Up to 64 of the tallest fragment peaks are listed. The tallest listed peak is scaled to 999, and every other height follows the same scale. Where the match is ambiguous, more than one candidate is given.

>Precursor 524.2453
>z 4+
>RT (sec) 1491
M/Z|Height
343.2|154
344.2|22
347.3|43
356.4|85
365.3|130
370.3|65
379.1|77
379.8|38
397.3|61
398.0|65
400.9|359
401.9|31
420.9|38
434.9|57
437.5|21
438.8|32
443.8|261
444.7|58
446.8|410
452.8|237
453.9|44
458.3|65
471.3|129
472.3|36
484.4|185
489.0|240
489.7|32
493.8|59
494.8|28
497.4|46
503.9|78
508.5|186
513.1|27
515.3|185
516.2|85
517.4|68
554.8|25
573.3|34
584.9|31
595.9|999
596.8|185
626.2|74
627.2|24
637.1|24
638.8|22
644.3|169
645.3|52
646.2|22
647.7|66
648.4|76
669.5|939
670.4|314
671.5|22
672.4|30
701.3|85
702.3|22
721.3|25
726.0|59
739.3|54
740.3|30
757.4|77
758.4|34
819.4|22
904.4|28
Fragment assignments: 343.2 y3; 400.9 y7(2+); 446.8 y12(3+); 452.8 b7(2+); 458.3 y4; 484.4 y13(3+); 493.8 y9(2+); 515.3 b4; 516.2 b4 M+1; 554.8 b9(2+); 573.3 y5; 595.9 y11(2+); 626.2 b5-H2O; 644.3 b5; 645.3 b5 M+1; 669.5 y12(2+); 701.3 y6; 702.3 y6 M+1; 739.3 b6-H2O; 757.4 b6; 758.4 b6 M+1; 904.4 b7
Putative peptide: ERNDEIM[+15.9949]FGADVKDDPAR (99%)
Calculated monoisotopic mass: 2092.9484 Da
Error: +1.8 ppm
Intensity explained: 59%
Cleavages seen: 10 of 17
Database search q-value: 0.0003
Observed mass: 2092.952 Da

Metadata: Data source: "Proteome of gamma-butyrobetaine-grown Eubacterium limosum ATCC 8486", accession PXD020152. The sample was sourced from Eubacterium limosum. Sample details: strain: ATCC 8486; genome: CP019962.1; material: cells; treatment: gamma-butyrobetaine as growth substrate; dose: 50 mM; medium: defined anaerobic low salt medium. The digestion used trypsin. The instrument used was Orbitrap Fusion. Fragment m/z values are accurate only to about 0.5.